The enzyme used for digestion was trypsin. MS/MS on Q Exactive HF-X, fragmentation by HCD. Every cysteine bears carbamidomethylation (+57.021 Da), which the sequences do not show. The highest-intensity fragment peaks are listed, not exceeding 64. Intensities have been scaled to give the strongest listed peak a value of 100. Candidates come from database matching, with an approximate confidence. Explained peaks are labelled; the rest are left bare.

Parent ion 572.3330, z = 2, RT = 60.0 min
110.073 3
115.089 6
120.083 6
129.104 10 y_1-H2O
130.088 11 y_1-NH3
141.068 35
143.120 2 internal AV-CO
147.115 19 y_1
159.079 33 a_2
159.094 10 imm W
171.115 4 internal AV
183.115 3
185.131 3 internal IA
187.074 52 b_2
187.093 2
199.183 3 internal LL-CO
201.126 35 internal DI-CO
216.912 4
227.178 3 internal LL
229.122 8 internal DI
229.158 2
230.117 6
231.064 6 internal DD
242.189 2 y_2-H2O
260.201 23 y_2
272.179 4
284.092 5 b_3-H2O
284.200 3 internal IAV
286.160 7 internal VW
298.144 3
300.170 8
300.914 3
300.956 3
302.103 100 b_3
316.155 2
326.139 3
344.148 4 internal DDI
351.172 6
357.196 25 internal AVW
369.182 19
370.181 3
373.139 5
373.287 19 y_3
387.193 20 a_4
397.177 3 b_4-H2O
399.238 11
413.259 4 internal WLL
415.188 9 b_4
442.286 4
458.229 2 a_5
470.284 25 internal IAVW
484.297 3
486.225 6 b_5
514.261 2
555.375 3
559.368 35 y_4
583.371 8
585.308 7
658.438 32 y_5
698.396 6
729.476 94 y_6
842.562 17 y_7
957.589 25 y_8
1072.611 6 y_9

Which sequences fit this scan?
{"ADDIAVWLLK": 0.99}

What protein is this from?
Formate acetyltransferase (pflB, A0A2X0QM41, Brochothrix thermosphacta), residues 574 to 583; the same sequence is also encoded elsewhere (other genes: 1).